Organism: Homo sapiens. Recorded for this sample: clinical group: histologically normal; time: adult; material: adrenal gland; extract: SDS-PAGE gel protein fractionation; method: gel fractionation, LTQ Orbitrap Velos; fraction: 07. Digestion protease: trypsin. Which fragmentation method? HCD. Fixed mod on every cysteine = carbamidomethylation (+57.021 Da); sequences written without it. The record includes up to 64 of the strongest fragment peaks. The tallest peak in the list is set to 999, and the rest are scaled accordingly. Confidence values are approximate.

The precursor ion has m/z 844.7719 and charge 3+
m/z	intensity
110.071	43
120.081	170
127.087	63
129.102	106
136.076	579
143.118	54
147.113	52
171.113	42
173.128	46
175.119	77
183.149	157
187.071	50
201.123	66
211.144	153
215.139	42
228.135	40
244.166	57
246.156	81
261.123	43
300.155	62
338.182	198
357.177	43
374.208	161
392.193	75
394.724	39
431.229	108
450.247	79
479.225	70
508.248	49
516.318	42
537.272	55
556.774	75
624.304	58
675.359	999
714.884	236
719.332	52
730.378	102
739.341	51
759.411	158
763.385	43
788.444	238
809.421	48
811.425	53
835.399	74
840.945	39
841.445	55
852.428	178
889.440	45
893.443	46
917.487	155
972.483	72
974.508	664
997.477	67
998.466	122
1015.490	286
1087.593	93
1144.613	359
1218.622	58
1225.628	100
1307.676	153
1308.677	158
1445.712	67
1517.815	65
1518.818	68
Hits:
  [+43.0058]-YGKSPYLYPLYGLGELPQGFAR, secure
Chemical formula: C121H174N28O32; Cleavages seen: 16 of 21; Measured neutral mass: 2531.294 Da
Fragment annotation:
- 175.119: y1
- 246.156: y2
- 450.247: y4
- 675.359: y6
- 338.182: y6^2
- 788.444: y7
- 394.724: y7^2
- 917.487: y8
- 974.508: y9
- 1087.593: y10
- 1144.613: y11
- 1307.676: y12
- 1517.815: y14
- 759.411: y14^2
- 840.945: y15^2
- 392.193: b3
- 479.225: b4
- 739.341: b6
- 852.428: b7
- 1015.490: b8
- 508.248: b8^2
- 556.774: b9^2
- 1225.628: b10
- 1445.712: b12
- 835.399: b7-17
- 997.477: b8-18
- 998.466: b8-17
- 143.118: int. GL-28
- 171.113: int. GL
- 183.149: int. PL-28
- 187.071: int. GE
- 211.144: int. PL
- 228.135: int. GLG
- 261.123: int. PY
- 300.155: int. LGE
- 357.177: int. GLGE
- 374.208: int. PYL
- 431.229: int. PLYG
- 537.272: int. PYLY
- 120.081: imm F
- 136.076: imm Y
- 841.445: y15^2 isotope
- 1308.677: y12 isotope
- 1518.818: y14 isotope